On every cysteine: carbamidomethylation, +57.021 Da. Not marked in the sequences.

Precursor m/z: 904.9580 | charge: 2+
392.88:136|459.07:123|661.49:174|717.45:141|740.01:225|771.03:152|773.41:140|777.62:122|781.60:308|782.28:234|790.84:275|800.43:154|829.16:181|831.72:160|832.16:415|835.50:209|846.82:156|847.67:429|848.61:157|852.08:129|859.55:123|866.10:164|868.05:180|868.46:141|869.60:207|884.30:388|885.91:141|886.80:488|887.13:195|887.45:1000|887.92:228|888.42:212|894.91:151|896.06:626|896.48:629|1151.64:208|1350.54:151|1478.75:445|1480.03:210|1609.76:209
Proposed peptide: AQGYLSSKKEEEKPSQ
Match confidence: high, 99%
Modifications: none
Chemical formula: C77H125N21O29
Theoretical neutral mass: 1807.8952 Da
Matched intensity: 27%
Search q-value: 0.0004
Protein match: Mitochondrial pyruvate carrier 1 (MPC1, Q949R9)
Location: 95-110
Observed mass: 1807.901 Da
Peak labels:
392.88:136 = unassigned|459.07:123 = y4|661.49:174 = unassigned|717.45:141 = y6|740.01:225 = b13 2+|771.03:152 = unassigned|773.41:140 = unassigned|777.62:122 = unassigned|781.60:308 = unassigned|782.28:234 = unassigned|790.84:275 = unassigned|800.43:154 = unassigned|829.16:181 = unassigned|831.72:160 = unassigned|832.16:415 = b15 2+|835.50:209 = b8|846.82:156 = unassigned|847.67:429 = unassigned|848.61:157 = unassigned|852.08:129 = unassigned|859.55:123 = unassigned|866.10:164 = unassigned|868.05:180 = unassigned|868.46:141 = unassigned|869.60:207 = y15 2+|884.30:388 = unassigned|885.91:141 = unassigned|886.80:488 = unassigned|887.13:195 = unassigned|887.45:1000 = unassigned|887.92:228 = unassigned|888.42:212 = unassigned|894.91:151 = unassigned|896.06:626 = parent-H2O 2+|896.48:629 = unassigned|1151.64:208 = unassigned|1350.54:151 = b12|1478.75:445 = b13|1480.03:210 = unassigned|1609.76:209 = y14

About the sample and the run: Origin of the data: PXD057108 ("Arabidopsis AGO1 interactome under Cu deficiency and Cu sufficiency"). The specimen is from Arabidopsis thaliana. Sample conditions: strain: Col-0; material: seedlings; time: 12 days growth; extract: Strep-Tactin affinity purification of TST-AGO1 complexes. Peptides were produced with trypsin as the protease. The instrument was Orbitrap Fusion, and the fragmentation method was CID. Fragments were measured at unit resolution, so match them within 0.5 m/z.